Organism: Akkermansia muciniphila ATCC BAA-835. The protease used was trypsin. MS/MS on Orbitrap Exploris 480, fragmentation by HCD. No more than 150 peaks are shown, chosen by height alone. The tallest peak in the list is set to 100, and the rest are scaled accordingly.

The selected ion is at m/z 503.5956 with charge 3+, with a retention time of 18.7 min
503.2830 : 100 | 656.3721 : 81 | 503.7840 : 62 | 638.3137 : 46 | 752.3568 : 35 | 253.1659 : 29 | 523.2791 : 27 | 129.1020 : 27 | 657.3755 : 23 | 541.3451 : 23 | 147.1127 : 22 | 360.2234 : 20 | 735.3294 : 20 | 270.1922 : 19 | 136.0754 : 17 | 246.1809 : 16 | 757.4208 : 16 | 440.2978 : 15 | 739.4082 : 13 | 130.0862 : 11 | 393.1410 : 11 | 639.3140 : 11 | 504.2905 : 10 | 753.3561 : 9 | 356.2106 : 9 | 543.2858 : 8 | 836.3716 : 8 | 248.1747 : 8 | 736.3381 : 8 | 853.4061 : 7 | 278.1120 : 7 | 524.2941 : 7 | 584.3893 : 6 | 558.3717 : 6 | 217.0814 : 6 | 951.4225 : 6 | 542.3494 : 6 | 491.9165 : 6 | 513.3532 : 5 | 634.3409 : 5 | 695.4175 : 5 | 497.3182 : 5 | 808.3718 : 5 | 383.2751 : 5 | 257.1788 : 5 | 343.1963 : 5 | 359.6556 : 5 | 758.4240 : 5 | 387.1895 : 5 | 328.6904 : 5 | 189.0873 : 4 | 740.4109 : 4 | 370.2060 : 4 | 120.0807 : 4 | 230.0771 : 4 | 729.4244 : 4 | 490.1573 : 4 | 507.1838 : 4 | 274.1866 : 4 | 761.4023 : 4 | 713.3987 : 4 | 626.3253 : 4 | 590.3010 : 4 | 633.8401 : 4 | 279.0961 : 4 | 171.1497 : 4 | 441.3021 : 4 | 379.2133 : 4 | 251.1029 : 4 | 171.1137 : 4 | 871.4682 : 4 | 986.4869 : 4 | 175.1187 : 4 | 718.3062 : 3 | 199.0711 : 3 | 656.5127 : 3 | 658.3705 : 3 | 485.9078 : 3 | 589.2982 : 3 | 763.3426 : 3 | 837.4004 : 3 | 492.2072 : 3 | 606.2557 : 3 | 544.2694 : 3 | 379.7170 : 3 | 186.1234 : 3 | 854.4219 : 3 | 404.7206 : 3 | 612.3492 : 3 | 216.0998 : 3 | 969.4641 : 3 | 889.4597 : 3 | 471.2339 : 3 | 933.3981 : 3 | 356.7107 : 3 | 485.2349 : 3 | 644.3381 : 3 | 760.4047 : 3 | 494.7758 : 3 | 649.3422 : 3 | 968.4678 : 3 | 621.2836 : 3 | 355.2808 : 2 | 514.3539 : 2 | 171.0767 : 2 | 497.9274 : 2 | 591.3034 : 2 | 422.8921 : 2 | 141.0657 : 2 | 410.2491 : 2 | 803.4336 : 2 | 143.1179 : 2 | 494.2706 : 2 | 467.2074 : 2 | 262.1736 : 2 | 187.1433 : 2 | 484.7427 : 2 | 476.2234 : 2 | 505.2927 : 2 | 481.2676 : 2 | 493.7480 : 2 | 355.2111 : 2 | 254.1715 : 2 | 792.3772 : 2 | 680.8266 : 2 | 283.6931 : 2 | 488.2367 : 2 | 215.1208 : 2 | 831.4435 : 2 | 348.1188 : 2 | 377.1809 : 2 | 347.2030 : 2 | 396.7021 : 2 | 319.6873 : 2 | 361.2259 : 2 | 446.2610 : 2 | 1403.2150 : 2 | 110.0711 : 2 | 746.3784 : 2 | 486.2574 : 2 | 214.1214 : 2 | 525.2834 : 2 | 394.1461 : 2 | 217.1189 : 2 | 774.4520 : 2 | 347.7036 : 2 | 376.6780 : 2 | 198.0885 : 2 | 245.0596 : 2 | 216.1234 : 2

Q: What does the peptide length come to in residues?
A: 13 residues.

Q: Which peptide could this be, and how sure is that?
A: LRIGTDTNDYNVK
Match confidence: very high, 99%
Competing matches: none found

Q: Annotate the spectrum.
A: y1-H2O at 129.1020, y1-NH3 at 130.0862, immonium Y at 136.0754, internal-IG-CO at 143.1179, y1 at 147.1127, internal-IG at 171.1137, internal-TD-CO at 189.0873, internal-TN-H2O at 198.0885, internal-TD-H2O at 199.0711, internal-TN at 216.0998, internal-TD at 217.0814, internal-ND at 230.0771, y2 at 246.1809, internal-DY-CO at 251.1029, b2-NH3 at 253.1659, b2-NH3 13C at 254.1715, b5-H2O++ at 262.1736, b2 at 270.1922, internal-YN at 278.1120, internal-DY at 279.0961, b6-H2O++ at 319.6873, b6++ at 328.6904, y3-NH3 at 343.1963, a3 at 355.2808, y3 at 360.2234, y3 13C at 361.2259, b7-H2O++ at 370.2060, y6++ at 376.6780, internal-YNV at 377.1809, b7++ at 379.2133, b7++ 13C at 379.7170, b3 at 383.2751, internal-IGTD at 387.1895, internal-NDY at 393.1410, internal-NDY 13C at 394.1461, b4 at 440.2978, b4 13C at 441.3021, b9-H2O++ at 484.7427, b9-NH3++ at 485.2349, internal-DYNV at 492.2072, b9++ at 493.7480, internal-NDYN at 507.1838, a5 at 513.3532, a5 13C at 514.3539, b5 at 541.3451, b5 13C at 542.3494, y5-NH3 at 621.2836, y5 at 638.3137, y5 13C at 639.3140, b6 at 656.3721, b6 13C at 657.3755, a7 at 729.4244, y6-NH3 at 735.3294, y6-NH3 13C at 736.3381, b7-H2O at 739.4082, b7-H2O 13C at 740.4109, y6 at 752.3568, y6 13C at 753.3561, b7 at 757.4208, b7 13C at 758.4240, y7-NH3 at 836.3716, y7 at 853.4061, b8 at 871.4682, b9-NH3 at 969.4641, b9 at 986.4869

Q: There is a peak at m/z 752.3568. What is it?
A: mz=752.3568; ion=y6; description=the last 6 residues (NDYNVK), charge 1+

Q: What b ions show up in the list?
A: b2, b3, b4, b5, b6, b7, b8 and b9.

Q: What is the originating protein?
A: Translation initiation factor IF-3 (infC, B2UMJ5), residues 104 to 116.